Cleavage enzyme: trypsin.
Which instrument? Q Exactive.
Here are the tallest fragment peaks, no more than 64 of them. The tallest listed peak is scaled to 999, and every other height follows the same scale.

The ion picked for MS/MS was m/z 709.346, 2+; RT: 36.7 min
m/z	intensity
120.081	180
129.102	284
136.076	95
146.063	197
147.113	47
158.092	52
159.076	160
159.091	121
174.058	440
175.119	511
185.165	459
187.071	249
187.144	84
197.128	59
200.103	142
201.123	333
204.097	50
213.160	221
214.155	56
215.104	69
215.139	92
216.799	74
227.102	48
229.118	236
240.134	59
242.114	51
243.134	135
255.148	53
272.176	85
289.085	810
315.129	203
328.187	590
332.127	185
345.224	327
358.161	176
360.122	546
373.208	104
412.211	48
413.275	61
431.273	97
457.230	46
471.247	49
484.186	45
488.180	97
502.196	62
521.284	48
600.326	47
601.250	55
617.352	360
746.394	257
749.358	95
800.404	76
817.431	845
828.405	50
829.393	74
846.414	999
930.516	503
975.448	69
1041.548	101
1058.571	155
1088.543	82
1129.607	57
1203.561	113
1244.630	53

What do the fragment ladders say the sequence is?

With a charge of 2+, the precursor at m/z 709.346 amounts to 1416.677 Da as a neutral molecule.

y series, C-terminal residue first, counted from water plus a proton (19.018):
y1 175.119: +156.101 = R
y3 431.273: +256.154 = a gap consistent with K + Q
y4 617.352: +186.079 = W
y5 746.394: +129.042 = E
y6 817.431: +71.037 = A
y7 930.516: +113.085 = L/I
y8 1058.571: +128.055 = Q
y9 1129.607: +71.036 = A
y10 1244.630: +115.023 = D
From the last y ion to the intact peptide (MH+): 173.05 = M with the terminal +42.01

We read the b series from the N-terminus, starting from a proton (1.007):
b1 174.058: +173.051 = M with the terminal +42.01
b2 289.085: +115.027 = D
b3 360.122: +71.037 = A
b4 488.180: +128.058 = Q

So far the sequence reads (+42.01)-MDAQLAEW[gap 256.154]R, with masses in place of the unread parts. I and L are not distinguished.

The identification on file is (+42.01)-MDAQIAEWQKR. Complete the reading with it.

- QK: calculated 256.154, observed 256.154
The peptide's calculated mass is 1416.682 Da.

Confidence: 99%
Interpreted peaks:
| m/z | ion |
|---|---|
| 146.063 | a1 |
| 158.092 | y1-NH3 |
| 159.076 | internal DA-CO |
| 159.091 | immonium W |
| 174.058 | b1 |
| 175.119 | y1 |
| 187.071 | internal DA |
| 200.103 | internal AQ |
| 289.085 | b2 |
| 315.129 | internal DAQ |
| 332.127 | a3 |
| 360.122 | b3 |
| 431.273 | y3 |
| 488.180 | b4 |
| 600.326 | y4-NH3 |
| 617.352 | y4 |
| 746.394 | y5 |
| 800.404 | y6-NH3 |
| 817.431 | y6 |
| 930.516 | y7 |
| 1041.548 | y8-NH3 |
| 1058.571 | y8 |
| 1129.607 | y9 |
| 1244.630 | y10 |